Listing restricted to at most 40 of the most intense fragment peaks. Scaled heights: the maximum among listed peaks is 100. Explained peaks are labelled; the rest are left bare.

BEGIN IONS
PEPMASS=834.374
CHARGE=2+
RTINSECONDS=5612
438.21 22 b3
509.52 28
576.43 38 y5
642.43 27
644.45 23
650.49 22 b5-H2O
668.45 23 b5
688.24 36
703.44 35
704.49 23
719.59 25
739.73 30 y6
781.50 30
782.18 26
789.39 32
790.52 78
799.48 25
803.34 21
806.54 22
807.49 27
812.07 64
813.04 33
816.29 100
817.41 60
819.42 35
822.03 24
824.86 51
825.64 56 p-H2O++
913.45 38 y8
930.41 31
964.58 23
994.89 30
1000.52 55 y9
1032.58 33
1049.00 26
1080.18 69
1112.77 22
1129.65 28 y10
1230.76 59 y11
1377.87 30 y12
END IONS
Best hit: [+26.0157]-TYFTESSSYSDINK [likely]
Neutral mass: 1666.733 Da

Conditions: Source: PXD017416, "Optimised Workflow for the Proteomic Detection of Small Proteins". The sample analysed here came from Bacillus subtilis subsp. subtilis str. 168. Sample details: strain: 168 trp+; material: cells; extract: trypsin digest; method: LTQ Orbitrap Elite, CID. Cleaved with trypsin. The method of fragmentation was CID. Fragment masses are of low resolution, good to about 0.5 m/z.